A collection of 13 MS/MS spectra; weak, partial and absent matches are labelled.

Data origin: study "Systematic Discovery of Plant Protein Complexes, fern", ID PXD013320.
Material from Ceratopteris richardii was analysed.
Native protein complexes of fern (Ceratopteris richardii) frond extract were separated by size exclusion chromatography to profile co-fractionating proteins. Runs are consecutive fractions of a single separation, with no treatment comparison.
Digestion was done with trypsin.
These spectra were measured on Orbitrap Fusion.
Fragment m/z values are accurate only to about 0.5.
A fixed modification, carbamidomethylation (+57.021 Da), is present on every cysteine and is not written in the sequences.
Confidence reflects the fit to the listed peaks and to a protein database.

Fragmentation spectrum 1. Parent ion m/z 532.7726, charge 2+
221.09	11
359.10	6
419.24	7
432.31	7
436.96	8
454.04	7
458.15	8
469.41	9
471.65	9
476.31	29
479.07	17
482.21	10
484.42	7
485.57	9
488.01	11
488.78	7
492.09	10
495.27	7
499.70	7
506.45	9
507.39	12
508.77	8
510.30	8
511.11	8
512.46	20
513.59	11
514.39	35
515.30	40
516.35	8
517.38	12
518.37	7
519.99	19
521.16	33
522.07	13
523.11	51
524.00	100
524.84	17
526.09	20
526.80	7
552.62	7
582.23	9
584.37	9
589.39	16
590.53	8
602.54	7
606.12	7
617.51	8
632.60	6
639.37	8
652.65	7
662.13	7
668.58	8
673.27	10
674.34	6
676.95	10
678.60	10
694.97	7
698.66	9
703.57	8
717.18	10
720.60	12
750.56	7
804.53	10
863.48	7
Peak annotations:
- 419.24: y4
- 703.57: y7 +NIG
- 804.53: y8 +T
- 476.31: b4 or y5
- 589.39: y6 or b5
- 524.00: p-H2O(2+)
Potential peptides:
  [Acetyl]-AFTNIGASNK, 99%
Precursor mass error: +0.8 ppm | Matched intensity: 20% | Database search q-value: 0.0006 | Taxon: Ceratopteris richardii

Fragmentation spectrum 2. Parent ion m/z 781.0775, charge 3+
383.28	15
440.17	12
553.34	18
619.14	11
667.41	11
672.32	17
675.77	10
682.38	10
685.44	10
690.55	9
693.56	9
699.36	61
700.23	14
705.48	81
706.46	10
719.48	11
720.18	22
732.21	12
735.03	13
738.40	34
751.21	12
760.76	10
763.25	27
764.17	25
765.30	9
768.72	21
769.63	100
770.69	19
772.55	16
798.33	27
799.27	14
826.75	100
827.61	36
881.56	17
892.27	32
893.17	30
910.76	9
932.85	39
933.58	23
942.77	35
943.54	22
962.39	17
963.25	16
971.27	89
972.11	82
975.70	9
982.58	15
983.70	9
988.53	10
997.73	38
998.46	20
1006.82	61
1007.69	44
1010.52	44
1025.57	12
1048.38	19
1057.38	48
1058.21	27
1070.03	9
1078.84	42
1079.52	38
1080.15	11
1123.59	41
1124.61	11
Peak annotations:
- 769.63: y14(2+)
- 798.33: y15(2+) +G
- 826.75: y16(2+) +G
- 892.27: y17(2+) +M
- 942.77: y18(2+) +T
- 971.27: y19(2+) +G
- 1006.82: y20(2+) +A
- 1057.38: y21(2+) +T
- 383.28: b4-H2O
- 440.17: b5-H2O
- 672.32: b7-H2O
- 705.48: b15-H2O(2+) or y21(3+)
- 720.18: y13(2+) or y6
- 933.58: b19(2+) or y18-H2O(2+)
Potential peptides:
  DLTAGTMGGVAQLLVGHPFDTIK, 90%
Precursor mass error: -1.7 ppm | Matched intensity: 38% | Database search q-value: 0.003 | Taxon: Ceratopteris richardii

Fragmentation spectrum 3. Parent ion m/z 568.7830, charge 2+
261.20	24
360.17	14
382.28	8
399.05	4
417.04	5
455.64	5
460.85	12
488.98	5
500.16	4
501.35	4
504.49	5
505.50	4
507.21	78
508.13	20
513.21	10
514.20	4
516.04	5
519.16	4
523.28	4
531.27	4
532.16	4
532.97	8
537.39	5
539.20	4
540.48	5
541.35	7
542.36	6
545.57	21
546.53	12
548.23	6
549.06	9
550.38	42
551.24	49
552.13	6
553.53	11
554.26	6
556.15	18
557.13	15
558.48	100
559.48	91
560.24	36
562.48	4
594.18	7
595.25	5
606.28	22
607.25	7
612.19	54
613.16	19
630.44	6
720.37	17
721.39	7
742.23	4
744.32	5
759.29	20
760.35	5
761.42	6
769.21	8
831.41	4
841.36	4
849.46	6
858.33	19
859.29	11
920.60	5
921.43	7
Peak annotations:
- 261.20: y3 +GGK
- 360.17: y4 +V
- 507.21: y5 +F
- 606.28: y6 +V
- 720.37: y7 +N
- 849.46: y8 +E
- 460.85: y9(2+) +A
- 417.04: b4
- 531.27: b5 +N
- 831.41: y8-H2O
- 399.05: b4-H2O
- 513.21: b5-H2O
- 612.19: b6-H2O
- 759.29: b7-H2O
- 858.33: b8-H2O
- 508.13: y5+i
- 607.25: y6+i
- 721.39: y7+i
- 859.29: b8-H2O+i
Potential peptides:
  ESAENVFVGGK, 99%
Precursor mass error: +0.4 ppm | Matched intensity: 36% | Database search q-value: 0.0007 | Taxon: Ceratopteris richardii

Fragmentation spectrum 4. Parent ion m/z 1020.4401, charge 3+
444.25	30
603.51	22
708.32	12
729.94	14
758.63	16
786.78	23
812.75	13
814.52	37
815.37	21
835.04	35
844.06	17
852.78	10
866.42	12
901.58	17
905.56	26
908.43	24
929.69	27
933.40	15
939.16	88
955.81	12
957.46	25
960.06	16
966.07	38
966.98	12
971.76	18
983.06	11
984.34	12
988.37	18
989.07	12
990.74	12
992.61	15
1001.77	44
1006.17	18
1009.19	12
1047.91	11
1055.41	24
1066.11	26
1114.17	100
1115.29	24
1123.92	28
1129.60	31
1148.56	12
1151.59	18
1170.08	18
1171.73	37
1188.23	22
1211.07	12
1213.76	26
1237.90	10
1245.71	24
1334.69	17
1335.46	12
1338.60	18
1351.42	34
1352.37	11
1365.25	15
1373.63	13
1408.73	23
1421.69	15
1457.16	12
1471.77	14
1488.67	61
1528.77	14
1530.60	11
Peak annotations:
- 814.52: y8
- 1129.60: y11 +EAD
- 1373.63: y13 +ED
- 1488.67: y14 +D
- 852.78: y16(2+) +SK
- 1114.17: y20(2+)
- 1171.73: y21(2+) +D
- 1351.42: y25(2+)
- 939.16: y26(3+) +I
- 966.07: b17(2+)
- 1066.11: b19(2+) +EA
- 1188.23: b21(2+) +DE
- 1365.25: b25(2+)
- 1421.69: b26(2+) +I
- 1338.60: b12-H2O
- 835.04: b15-H2O(2+)
Potential peptides:
  EDISSADDKHEESKDEDEADEPAGEIAK, 99%
Precursor mass error: -0.8 ppm | Matched intensity: 41% | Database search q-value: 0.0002 | Taxon: Ceratopteris richardii

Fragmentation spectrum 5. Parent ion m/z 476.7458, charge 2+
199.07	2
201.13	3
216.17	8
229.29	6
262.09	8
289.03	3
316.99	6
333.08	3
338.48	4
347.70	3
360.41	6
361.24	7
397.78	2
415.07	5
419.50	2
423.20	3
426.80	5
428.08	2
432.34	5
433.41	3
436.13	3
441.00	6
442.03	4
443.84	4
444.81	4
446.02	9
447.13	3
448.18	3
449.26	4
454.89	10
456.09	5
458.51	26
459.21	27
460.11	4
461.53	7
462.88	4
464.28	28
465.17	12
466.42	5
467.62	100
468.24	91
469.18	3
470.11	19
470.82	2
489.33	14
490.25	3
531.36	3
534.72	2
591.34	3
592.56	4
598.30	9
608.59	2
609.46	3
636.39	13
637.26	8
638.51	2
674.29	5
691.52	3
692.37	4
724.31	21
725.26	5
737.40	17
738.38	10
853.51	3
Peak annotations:
- 262.09: y2 +SR
- 361.24: y3 +V
- 432.34: y4 +A
- 489.33: y5 +G
- 636.39: y6 +F
- 737.40: y7 +T
- 216.17: b2 +TN
- 464.28: b4 +TF
- 691.52: b7 +GAV
- 199.07: b2-NH3
- 674.29: b7-NH3
- 467.62: p-H2O(2+)
- 465.17: b4+i
- 490.25: y5+i
- 738.38: y7+i
Potential peptides:
  TNTFGAVSR, 99%
Precursor mass error: -0.4 ppm | Matched intensity: 39% | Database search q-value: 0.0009 | Taxon: Ceratopteris richardii

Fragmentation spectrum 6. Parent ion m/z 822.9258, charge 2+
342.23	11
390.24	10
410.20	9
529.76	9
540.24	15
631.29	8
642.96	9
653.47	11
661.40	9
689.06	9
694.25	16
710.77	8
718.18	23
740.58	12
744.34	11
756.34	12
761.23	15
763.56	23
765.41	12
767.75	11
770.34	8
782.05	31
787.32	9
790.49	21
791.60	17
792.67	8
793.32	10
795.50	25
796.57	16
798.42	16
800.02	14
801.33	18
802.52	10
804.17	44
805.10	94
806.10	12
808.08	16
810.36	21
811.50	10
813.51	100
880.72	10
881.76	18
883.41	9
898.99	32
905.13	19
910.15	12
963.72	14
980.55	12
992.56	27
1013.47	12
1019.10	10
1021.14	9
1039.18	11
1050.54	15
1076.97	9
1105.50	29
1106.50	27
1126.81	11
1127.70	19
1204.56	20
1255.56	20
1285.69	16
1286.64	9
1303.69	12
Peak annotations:
- 390.24: y3 +ENK
- 661.40: y6 +TGI
- 992.56: y9 +SED
- 1105.50: y10 +L
- 1204.56: y11 +V
- 1303.69: y12 +V
- 342.23: b3 +NVQ
- 540.24: b5 +VV
- 653.47: b6 +L
- 740.58: b7 +S
- 1255.56: b12
- 813.51: p-H2O(2+)
Potential peptides:
  NVQVVLSEDTGIENK, 99%
Precursor mass error: +0.3 ppm | Matched intensity: 25% | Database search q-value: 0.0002 | Taxon: Ceratopteris richardii

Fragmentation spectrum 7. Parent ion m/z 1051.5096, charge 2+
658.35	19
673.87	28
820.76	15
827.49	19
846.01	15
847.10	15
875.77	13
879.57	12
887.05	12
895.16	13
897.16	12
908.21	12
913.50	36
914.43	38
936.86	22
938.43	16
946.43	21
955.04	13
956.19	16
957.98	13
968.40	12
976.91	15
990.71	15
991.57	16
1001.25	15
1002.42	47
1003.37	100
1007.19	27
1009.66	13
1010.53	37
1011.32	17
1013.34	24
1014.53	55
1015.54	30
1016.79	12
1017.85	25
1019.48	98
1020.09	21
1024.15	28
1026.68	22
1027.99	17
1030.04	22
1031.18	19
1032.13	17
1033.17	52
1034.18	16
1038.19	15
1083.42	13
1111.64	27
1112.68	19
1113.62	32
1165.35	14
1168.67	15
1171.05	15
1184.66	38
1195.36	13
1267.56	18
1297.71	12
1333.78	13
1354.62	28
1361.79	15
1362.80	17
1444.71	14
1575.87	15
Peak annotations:
- 658.35: y6
- 1014.53: y9 +GWL
- 1113.62: y10 +V
- 1184.66: y11 +A
- 1297.71: y12 +I
- 1354.62: y13 +G
- 1444.71: b15
- 1015.54: y9+i
Potential peptides:
  AGAM[Oxidation]DNGDGIAVGWLGHAVFK, 90%
Precursor mass error: -0.2 ppm | Matched intensity: 16% | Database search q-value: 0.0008

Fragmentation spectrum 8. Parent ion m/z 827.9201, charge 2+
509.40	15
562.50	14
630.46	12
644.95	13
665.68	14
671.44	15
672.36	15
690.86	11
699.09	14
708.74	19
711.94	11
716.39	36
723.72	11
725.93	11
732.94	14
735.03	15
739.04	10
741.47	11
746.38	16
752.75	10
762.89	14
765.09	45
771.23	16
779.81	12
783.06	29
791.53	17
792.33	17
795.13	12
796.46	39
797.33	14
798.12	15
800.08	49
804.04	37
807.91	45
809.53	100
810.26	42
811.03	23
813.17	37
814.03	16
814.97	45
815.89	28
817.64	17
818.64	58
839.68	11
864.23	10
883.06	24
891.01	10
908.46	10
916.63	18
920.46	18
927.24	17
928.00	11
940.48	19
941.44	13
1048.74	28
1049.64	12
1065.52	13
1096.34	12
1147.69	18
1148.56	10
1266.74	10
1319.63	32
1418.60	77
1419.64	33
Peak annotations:
- 791.53: y7
- 920.46: y8 +E
- 1048.74: y10 +GA
- 1147.69: y11 +V
- 1319.63: y13 +GD
- 1418.60: y14 +V
- 1266.74: b13
- 818.64: p-H2O(2+)
- 1049.64: y10+i
- 1148.56: y11+i
- 1419.64: y14+i
Potential peptides:
  HVVGDVGAEVSTDELK, 90%
Precursor mass error: +2.8 ppm | Matched intensity: 22% | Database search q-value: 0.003 | Taxon: Ceratopteris richardii

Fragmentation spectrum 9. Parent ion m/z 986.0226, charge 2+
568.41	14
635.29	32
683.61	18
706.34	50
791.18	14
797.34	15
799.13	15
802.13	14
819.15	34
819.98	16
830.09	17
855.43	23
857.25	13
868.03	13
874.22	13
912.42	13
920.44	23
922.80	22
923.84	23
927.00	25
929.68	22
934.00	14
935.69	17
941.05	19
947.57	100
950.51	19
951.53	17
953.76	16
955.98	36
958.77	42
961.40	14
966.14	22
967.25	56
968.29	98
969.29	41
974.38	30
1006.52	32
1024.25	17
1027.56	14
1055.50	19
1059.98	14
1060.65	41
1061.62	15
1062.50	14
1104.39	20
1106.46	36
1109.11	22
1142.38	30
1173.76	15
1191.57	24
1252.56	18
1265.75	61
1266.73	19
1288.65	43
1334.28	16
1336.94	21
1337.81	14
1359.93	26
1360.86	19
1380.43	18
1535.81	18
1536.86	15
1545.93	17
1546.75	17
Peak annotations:
- 635.29: y6
- 706.34: y7 +A
- 947.57: y9 +QI
- 1060.65: y10 +I
- 1173.76: y11 +L
- 1288.65: y12 +D
- 1359.93: y13 +A
- 1545.93: y14 +W
- 683.61: b7
- 1265.75: b12
- 1336.94: b13 +A
- 1535.81: b15 +AQ
- 1006.52: b10-H2O
- 1061.62: y10+i
- 1266.73: b12+i
- 1337.81: b13+i
- 1360.86: y13+i
- 1536.86: b15+i
- 1546.75: y14+i
Potential peptides:
  GGPITWADLIQIAAQSAMK, 99%
Precursor mass error: +0.6 ppm | Matched intensity: 36% | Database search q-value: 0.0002 | Taxon: Ceratopteris richardii

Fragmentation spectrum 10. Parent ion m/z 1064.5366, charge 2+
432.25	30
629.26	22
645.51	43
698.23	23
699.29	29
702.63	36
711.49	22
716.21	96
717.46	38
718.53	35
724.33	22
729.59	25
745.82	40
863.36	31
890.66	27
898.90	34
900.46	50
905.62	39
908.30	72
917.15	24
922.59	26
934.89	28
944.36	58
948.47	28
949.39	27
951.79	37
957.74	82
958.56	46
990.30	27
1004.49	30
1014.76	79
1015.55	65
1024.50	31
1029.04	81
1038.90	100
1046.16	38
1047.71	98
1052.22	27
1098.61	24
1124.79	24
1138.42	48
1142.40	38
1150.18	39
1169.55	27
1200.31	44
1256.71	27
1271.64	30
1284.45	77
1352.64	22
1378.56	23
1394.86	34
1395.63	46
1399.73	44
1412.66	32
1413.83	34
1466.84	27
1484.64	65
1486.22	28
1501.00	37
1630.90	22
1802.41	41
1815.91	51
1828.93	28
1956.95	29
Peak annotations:
- 432.25: y3 +EQR
- 645.51: y6 +GGV
- 1014.76: y10
- 1142.40: y11 +Q
- 1399.73: y13 +EQ
- 1501.00: y14 +T
- 908.30: y17(2+) +GEQ
- 729.59: b7
- 1412.66: b13
- 699.29: y7-NH3
- 1124.79: y11-H2O
- 948.47: y18-H2O(2+)
- 711.49: b7-H2O
- 1466.84: b14-NH3
- 1256.71: a12
- 957.74: y9 or y18(2+)
- 1413.83: b13+i
Potential peptides:
  TLVGEQTEQQGLQAGGVEQR, 99%
Precursor mass error: +1.4 ppm | Matched intensity: 26% | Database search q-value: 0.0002 | Taxon: Ceratopteris richardii

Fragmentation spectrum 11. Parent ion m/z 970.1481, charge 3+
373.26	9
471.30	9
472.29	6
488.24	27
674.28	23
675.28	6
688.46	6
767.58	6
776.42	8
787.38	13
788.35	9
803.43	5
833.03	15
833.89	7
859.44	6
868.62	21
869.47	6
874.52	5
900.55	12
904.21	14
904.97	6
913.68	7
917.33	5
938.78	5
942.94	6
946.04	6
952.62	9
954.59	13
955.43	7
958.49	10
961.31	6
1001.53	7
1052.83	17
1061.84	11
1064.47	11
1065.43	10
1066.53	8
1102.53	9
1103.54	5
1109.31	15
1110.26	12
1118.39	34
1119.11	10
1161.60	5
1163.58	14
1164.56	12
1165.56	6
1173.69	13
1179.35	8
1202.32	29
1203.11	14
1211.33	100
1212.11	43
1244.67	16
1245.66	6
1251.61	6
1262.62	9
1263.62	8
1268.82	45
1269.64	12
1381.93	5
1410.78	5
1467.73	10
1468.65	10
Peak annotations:
- 373.26: y3 +PEK
- 488.24: y4 +D
- 674.28: y5 +W
- 787.38: y6 +L
- 900.55: y7 +I
- 1001.53: y8 +T
- 1102.53: y9 +T
- 1173.69: y10 +A
- 1244.67: y11 +A
- 776.42: b14(2+)
- 833.03: b15(2+) +I
- 868.62: b16(2+) +A
- 904.21: b17(2+) +A
- 954.59: b18(2+) +T
- 1061.84: b20(2+) +TI
- 1211.33: b22(2+) +LW
- 1268.82: b23(2+) +D
- 1381.93: b25(2+) +PE
- 471.30: y4-NH3
- 859.44: b16-H2O(2+)
- 1109.31: b21-H2O(2+)
- 1202.32: b22-H2O(2+)
- 1118.39: b21(2+) or y20(2+)
- 675.28: y5+i
- 1103.54: y9+i
- 1245.66: y11+i
Potential peptides:
  RPASNM[Oxidation]DPYVVASM[Oxidation]IAATTILWDPEK, 60%
  RP[Oxidation]ASNM[Oxidation]DPYVVASMIAATTILWDPEK, 20%
  RPASNM[Oxidation]DP[Oxidation]YVVASMIAATTILWDPEK, 5%
Localization is not certain.
Taxon: Ceratopteris richardii

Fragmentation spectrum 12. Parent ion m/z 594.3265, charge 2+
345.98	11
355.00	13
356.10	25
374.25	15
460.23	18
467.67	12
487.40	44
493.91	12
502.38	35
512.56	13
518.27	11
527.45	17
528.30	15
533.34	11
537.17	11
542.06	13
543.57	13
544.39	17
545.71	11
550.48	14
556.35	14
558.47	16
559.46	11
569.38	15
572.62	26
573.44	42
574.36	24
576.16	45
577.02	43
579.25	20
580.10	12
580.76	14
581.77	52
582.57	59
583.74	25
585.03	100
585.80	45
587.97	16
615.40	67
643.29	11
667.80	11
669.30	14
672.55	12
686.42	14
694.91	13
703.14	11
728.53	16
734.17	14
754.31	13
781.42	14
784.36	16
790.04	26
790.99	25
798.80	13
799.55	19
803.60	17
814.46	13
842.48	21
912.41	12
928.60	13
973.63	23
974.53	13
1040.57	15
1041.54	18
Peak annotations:
- 374.25: y3 +NLK
- 502.38: y4 +Q
- 615.40: y5 +L
- 728.53: y6 +I
- 842.48: y7 +N
- 973.63: y8 +M
- 487.40: y8(2+)
- 460.23: b4
- 573.44: b5 +I
- 686.42: b6 +L
- 814.46: b7 +Q
- 1041.54: b9 +NL
- 585.03: p-H2O(2+)
- 974.53: y8+i
Potential peptides:
  DVMNILQNLK, 99%
Precursor mass error: +0.4 ppm | Matched intensity: 32% | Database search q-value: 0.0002

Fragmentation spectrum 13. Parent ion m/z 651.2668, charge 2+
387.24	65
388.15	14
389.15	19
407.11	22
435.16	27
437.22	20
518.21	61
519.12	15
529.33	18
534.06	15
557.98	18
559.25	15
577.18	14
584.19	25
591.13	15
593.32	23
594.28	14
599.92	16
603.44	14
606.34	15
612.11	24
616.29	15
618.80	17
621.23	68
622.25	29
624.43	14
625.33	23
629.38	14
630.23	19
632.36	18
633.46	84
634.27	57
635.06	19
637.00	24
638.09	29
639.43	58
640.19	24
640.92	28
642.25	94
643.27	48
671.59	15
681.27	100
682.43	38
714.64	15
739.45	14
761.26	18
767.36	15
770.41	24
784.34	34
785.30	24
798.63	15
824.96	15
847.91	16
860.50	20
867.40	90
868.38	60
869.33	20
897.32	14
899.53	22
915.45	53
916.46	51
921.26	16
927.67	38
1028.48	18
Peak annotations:
- 387.24: y3 +PDR
- 518.21: y4 +M
- 681.27: y5 +Y
- 867.40: y6 +W
- 435.16: b4
- 621.23: b5 +W
- 784.34: b6 +Y
- 915.45: b7 +M
- 897.32: b7-H2O
- 407.11: a4
- 642.25: p-H2O(2+)
- 388.15: y3+i
- 519.12: y4+i
- 622.25: b5+i
- 682.43: y5+i
- 868.38: y6+i
Potential peptides:
  DDGFWYMPDR, 99%
Precursor mass error: +0.6 ppm | Matched intensity: 41% | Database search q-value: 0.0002 | Taxon: Ceratopteris richardii